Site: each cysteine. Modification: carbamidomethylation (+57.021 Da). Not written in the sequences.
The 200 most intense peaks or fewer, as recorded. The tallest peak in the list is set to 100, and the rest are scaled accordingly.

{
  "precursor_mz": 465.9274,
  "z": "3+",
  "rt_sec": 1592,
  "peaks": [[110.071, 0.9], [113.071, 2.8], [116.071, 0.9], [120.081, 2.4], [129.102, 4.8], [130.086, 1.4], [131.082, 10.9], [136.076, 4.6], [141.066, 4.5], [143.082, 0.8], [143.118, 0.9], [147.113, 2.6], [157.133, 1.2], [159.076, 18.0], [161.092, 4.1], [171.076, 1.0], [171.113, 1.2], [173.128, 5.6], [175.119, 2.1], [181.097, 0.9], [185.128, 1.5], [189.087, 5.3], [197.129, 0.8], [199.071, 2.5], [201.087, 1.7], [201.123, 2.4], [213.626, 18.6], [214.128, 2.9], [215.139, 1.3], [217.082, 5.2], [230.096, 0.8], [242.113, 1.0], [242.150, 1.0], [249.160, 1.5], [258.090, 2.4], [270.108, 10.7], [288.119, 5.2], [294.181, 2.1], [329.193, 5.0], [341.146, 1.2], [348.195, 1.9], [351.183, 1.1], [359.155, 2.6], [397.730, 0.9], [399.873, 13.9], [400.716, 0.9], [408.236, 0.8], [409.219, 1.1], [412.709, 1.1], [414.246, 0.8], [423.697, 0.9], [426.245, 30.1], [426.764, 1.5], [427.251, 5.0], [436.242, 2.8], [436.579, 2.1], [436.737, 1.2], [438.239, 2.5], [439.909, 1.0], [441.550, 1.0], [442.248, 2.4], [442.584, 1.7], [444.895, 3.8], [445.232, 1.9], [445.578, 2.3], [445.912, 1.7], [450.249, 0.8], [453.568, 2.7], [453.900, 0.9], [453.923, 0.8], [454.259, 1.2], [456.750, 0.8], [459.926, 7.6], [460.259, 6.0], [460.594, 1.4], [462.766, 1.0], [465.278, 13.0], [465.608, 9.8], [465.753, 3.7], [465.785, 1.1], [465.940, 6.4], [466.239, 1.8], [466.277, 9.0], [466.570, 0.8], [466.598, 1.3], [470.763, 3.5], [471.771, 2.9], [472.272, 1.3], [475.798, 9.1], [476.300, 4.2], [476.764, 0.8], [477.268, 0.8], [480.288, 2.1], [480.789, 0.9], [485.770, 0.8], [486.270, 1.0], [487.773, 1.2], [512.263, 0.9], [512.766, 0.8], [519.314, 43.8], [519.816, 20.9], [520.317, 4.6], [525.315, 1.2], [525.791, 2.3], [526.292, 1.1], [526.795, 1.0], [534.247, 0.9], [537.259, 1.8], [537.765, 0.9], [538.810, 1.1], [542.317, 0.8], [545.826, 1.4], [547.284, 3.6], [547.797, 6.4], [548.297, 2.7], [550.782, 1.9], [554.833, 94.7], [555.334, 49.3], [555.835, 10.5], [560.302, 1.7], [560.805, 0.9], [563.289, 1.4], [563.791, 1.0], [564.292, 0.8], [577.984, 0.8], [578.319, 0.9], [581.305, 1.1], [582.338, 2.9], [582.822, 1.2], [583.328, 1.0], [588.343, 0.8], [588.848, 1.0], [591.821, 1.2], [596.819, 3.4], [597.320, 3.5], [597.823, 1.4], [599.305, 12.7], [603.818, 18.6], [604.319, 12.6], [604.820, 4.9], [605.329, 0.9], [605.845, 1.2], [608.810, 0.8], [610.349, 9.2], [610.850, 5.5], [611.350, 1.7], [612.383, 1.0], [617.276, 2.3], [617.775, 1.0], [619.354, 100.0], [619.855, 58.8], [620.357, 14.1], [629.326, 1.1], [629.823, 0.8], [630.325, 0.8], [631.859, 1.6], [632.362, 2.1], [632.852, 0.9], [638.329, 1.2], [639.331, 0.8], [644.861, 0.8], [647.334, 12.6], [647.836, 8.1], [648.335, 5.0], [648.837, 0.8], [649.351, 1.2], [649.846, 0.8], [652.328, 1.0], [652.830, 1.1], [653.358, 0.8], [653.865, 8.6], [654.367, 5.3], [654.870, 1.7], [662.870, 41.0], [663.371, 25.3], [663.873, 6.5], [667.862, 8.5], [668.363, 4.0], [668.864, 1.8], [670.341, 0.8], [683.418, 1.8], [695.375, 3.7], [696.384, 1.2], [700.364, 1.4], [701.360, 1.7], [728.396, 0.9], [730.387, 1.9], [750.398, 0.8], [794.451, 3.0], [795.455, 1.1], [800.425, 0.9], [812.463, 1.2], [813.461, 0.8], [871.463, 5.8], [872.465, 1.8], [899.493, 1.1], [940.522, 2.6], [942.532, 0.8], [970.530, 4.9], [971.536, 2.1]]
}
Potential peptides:
1) ASEASVRLGVPPGR (firm)
Mods: none
Mass error: -1.9 ppm
Matched intensity: 68%
Measured neutral mass: 1394.760 Da
Peak labels: a2 131.082 | b2-H2O 141.066 | int LG-CO 143.118 | b2 159.076 | int LG 171.113 | y1 175.119 | int SE-CO 189.087 | int VP 197.129 | int SE-H2O 199.071 | int EA 201.087 | y4++ 213.626 | y2-H2O 214.128 | int SE 217.082 | b3-H2O 270.108 | b3 288.119 | int VPP 294.181 | y3 329.193 | b4-H2O 341.146 | b7++ 351.183 | b4 359.155 | y4-H2O 408.236 | y4-NH3 409.219 | int ASVR 414.246 | y4 426.245 | y4 isotope 427.251 | y13+++ 442.248 | y13+++ isotope 442.584 | p-H2O+++ 459.926 | p-H2O+++ isotope 460.259 | p-H2O+++ 2nd isotope 460.594 | y9++ 475.798 | y9++ isotope 476.300 | b10-H2O++ 476.764 | b10-H2O++ isotope 477.268 | b10++ 485.770 | y10++ 519.314 | y10++ isotope 519.816 | y10++ 2nd isotope 520.317 | y5 525.315 | y11-H2O++ 545.826 | y11++ 554.833 | y11++ isotope 555.334 | y11++ 2nd isotope 555.835 | y6 582.338 | b12++ 582.822 | b12++ isotope 583.328 | y12-H2O++ 610.349 | y12-H2O++ isotope 610.850 | y12-H2O++ 2nd isotope 611.350 | y12++ 619.354 | y12++ isotope 619.855 | y12++ 2nd isotope 620.357 | y13-H2O++ 653.865 | y13-H2O++ isotope 654.367 | y13-H2O++ 2nd isotope 654.870 | y13++ 662.870 | y13++ isotope 663.371 | y13++ 2nd isotope 663.873 | b7 701.360 | b9 871.463 | b9 isotope 872.465 | a10 942.532 | b10 970.530 | b10 isotope 971.536

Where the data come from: Sample details: run type: standard. Fragmentation = HCD. The sample consists of synthetic peptides.